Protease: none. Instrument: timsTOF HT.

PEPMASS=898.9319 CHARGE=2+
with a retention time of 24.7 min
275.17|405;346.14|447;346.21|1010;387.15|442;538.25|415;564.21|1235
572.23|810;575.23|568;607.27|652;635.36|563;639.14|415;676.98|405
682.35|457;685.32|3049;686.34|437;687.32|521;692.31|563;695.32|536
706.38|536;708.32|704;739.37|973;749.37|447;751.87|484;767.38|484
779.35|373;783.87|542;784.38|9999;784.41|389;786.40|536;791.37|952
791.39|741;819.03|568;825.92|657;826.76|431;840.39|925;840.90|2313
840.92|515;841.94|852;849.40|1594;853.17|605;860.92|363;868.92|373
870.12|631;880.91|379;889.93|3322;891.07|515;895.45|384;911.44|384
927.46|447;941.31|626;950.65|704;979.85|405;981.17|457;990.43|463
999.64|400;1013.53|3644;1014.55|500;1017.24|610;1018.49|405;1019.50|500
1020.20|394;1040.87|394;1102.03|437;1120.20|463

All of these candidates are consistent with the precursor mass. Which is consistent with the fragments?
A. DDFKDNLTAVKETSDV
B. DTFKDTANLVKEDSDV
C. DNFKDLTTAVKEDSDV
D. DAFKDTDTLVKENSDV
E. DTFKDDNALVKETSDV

DTFKDTANLVKEDSDV, option B. Matched b and y ions: 2 for A, 9 for B, 6 for C, 3 for D and 3 for E.

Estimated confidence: very strong
Identified fragments: 889.93 -> precursor-18^2, 564.21 -> y5, 739.37 -> b13^2, 791.37 -> y7, 840.39 -> b15^2, 708.32 -> b6, 607.27 -> b5, 692.31 -> y6, 1019.50 -> y9 isotope, 346.14 -> b3-18, 1018.49 -> y9, 779.35 -> b7
Likely interfering peptide: DPSSGQLVPGGVVEEAKQ (2+), giving 275.17 -> y2, 346.21 -> y3, 387.15 -> b4, 572.23 -> b6, 784.38 -> b8, 1013.53 -> y10